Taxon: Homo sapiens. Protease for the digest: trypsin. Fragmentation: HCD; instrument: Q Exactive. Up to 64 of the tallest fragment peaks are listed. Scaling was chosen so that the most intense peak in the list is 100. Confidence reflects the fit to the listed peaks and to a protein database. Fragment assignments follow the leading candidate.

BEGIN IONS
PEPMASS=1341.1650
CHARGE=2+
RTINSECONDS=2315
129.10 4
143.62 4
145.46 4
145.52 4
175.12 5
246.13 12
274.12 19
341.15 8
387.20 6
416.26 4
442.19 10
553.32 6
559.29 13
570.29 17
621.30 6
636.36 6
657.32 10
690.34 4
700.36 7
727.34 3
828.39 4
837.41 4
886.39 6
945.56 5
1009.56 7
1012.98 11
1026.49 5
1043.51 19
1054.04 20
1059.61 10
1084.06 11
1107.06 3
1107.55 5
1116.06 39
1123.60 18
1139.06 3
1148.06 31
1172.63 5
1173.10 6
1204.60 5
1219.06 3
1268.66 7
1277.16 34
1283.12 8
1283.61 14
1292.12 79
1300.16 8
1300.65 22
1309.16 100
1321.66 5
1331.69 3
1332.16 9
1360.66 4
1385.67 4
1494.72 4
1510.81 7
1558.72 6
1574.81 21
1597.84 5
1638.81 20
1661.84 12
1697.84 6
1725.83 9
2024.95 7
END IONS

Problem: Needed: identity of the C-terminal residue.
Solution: R, arginine.

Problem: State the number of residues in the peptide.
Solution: 23 residues.

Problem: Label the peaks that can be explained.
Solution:
y1	175.12
y3	416.26
y4	553.32
y5	700.36
y8	1009.56
y9	1123.60
y11	1385.67
y14	1638.81
y15	1725.83
y20^2	1148.06
y21^2	1204.60
b2	274.12
b3	387.20
b6	727.34
b7	828.39
b9	1043.51
b14	1558.72
y5-CH4SO	636.36
y8-CH4SO	945.56
y9-CH4SO	1059.61
y11-CH4SO	1321.66
y14-CH4SO	1574.81
y15-CH4SO	1661.84
y20-CH4SO^2	1116.06
y20-H2O^2	1139.06
b9-NH3	1026.49
b14-CH4SO	1494.72
a2	246.13
precursor-CH4SO^2	1309.16
precursor-H2O^2	1332.16
int PNE	341.15
int PNET	442.19
int PNETK	570.29
int PNETKS	657.32

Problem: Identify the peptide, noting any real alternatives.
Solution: {"C(+57.02)IIPNETKSPGVM(+15.99)DNPLVM(+15.99)HQLR": "99%"}

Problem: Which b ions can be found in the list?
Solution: b2, b3, b6, b7, b9 and b14.

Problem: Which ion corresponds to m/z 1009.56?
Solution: The peak at m/z 1009.56 belongs to y8, i.e. the last 8 residues (PLVMHQLR), charge 1+.

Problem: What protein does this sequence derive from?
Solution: Myosin-7 (MYH7, P12883), residues 672 to 694.

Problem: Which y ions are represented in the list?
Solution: y1, y3, y4, y5, y8, y9, y11, y14, y15, y20 and y21.